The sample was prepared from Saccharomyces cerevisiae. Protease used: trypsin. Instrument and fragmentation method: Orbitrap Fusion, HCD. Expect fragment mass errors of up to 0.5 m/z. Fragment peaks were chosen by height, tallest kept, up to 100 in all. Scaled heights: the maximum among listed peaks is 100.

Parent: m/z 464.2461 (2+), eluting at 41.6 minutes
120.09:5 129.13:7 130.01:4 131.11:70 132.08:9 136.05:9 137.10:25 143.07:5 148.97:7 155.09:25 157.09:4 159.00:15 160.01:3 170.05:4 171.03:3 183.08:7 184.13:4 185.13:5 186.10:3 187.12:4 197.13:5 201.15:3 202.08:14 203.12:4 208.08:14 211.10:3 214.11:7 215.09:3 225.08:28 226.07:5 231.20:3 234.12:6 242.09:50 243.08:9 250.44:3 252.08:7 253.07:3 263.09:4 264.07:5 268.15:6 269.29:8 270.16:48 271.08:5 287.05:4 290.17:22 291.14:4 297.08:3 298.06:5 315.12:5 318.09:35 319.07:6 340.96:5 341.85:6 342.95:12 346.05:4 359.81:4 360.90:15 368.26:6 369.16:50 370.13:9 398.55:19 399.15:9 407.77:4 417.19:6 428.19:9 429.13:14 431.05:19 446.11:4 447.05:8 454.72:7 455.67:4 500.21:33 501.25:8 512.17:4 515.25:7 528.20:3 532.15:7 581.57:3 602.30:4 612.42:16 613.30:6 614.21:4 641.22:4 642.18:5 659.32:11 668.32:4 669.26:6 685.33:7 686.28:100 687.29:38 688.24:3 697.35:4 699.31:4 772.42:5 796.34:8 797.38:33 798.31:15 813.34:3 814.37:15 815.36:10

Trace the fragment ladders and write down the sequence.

In neutral form, the 2+ precursor at m/z 464.2461 has a mass of 926.478 Da.

y series read C-terminus first; origin at water plus a proton (19.018):
y? 155.09: +136.07 = an open gap
y? 270.16: +115.07 = D
y? 369.16: +99.00 = V
y? 500.21: +131.05 = M
y? 686.28: +186.07 = W
y? 814.37: +128.09 = K/Q
What is left from the last y ion to MH+: 113.11 = L/I

Stepping through the b ions from the N-terminus, beginning from a proton (1.007):
b2 242.09: +241.08 = a gap that fits K/Q + L/I (order open)
b3 428.19: +186.10 = W

These steps get as far as L(K/Q)WMVD(136.07 Da), leaving the gaps open. L is written for L/I.

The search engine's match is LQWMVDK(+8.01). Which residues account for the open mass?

Gap 136.07 -> K(+8.01) (136.109)
Calculated mass 926.478 Da; observed 926.478 Da.

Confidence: 99%
Ion assignments: y1-H2O at 137.10 | y1 at 155.09 | Imm-W at 159.00 | a2 at 214.11 | b2-NH3 at 225.08 | b2 at 242.09 | y2-H2O at 252.08 | y2 at 270.16 | y3 at 369.16 | y3 M+1 at 370.13 | b3 at 428.19 | y4 at 500.21 | y4 M+1 at 501.25 | b5-NH3 at 641.22 | y5-H2O at 668.32 | y5-NH3 at 669.26 | y5 at 686.28 | y5 M+1 at 687.29 | y6-H2O at 796.34 | y6-NH3 at 797.38 | y6-NH3 M+1 at 798.31 | y6 at 814.37 | y6 M+1 at 815.36